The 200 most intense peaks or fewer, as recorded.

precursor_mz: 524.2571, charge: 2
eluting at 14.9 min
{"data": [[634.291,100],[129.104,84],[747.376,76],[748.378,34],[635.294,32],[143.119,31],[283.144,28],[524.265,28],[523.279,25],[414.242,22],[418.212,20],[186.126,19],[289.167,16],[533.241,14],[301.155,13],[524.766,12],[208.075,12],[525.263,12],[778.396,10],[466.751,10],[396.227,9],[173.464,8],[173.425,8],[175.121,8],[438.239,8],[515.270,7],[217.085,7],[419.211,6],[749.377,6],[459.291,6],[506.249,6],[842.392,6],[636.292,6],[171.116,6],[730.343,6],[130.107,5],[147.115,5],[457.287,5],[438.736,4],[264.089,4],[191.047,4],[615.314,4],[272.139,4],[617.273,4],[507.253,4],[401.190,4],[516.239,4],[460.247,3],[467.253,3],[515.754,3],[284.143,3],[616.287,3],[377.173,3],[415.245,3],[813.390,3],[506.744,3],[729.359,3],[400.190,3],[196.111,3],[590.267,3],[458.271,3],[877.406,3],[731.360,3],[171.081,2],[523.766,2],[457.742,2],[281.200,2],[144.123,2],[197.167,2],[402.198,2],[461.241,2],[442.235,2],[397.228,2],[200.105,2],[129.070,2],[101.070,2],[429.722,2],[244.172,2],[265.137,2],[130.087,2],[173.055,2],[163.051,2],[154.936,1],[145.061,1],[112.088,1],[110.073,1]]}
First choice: DGKITDENR
Chance of being right: 0.99
Competing matches: none
Mods: none
Elemental formula: C41H70N14O18
Calculated monoisotopic mass: 1046.4993 Da
Precursor error: +0.4 ppm
Intensity explained: 62%
Cleavages seen: 8 of 8
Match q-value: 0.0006
Protein: Phosphoglycerate kinase (pgk, Q8RFN7)
Location: 27-35
Taxon: Fusobacterium nucleatum
Observed mass: 1046.500 Da
Order not fixed by the main ion series: none
Interpreted peaks: 112.088 (Imm-R-NH3) | 145.061 (a2) | 175.121 (y1) | 186.126 (int. GK) | 217.085 (int. TD) | 272.139 (y2-NH3) | 283.144 (b3-H2O) | 289.167 (y2) | 301.155 (b3) | 396.227 (b4-H2O) | 397.228 (b4-H2O+i) | 401.190 (y3-NH3) | 414.242 (b4) | 415.245 (b4+i) | 418.212 (y3) | 419.211 (y3+i) | 429.722 (y7-NH3(2+)) | 438.239 (y7(2+)) | 457.742 (y8-H2O(2+)) | 458.271 (int. KITD) | 466.751 (y8(2+)) | 467.253 (y8(2+)+i) | 515.754 (parent-NH3(2+)) | 524.265 (parent(2+)) | 524.766 (parent(2+)+i) | 525.263 (parent(2+)+2i) | 533.241 (y4) | 634.291 (y5) | 635.294 (y5+i) | 636.292 (y5+2i) | 729.359 (y6-H2O) | 730.343 (y6-NH3) | 747.376 (y6) | 748.378 (y6+i) | 749.377 (y6+2i)

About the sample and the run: Sample species: Fusobacterium nucleatum subsp. nucleatum ATCC 23726. Experimental condition: strain: ATCC 23726. Protease used: trypsin. Acquisition details: instrument Orbitrap Fusion, fragmentation HCD.